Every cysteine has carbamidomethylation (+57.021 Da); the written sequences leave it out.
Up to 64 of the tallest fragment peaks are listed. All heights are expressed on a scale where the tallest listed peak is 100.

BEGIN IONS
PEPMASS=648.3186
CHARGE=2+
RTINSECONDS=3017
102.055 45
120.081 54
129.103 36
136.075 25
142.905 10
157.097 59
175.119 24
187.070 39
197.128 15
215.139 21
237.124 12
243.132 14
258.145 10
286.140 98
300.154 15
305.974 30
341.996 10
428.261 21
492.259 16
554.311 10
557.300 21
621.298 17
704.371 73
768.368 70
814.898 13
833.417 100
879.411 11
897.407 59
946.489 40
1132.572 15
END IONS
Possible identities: {"VGEIEFEGLM(+15.99)R": "high"}
Monoisotopic mass: 1294.6227 Da | Mass error: -0.1 ppm | Cleavages seen: 7 of 10 | Organism: Homo sapiens
What each peak is:
175.119,y1
492.259,y4
621.298,y5
768.368,y6
897.407,y7
157.097,b2
286.140,b3
428.261,y4-CH4SO
557.300,y5-CH4SO
704.371,y6-CH4SO
833.417,y7-CH4SO
879.411,y7-H2O
129.103,a2
258.145,a3
187.070,internal GE
215.139,internal EI-CO
243.132,internal EI
300.154,internal GEI
102.055,imm. E
120.081,imm. F

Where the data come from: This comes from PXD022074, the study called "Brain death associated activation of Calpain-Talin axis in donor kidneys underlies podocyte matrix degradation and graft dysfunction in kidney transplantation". Organism of origin: Homo sapiens. Conditions of this sample: run type: fraction series; material: kidney cortex biopsy, pooled; fraction: gel slice 09. Proteolysis was carried out with trypsin. The instrument in this experiment was Q Exactive HF.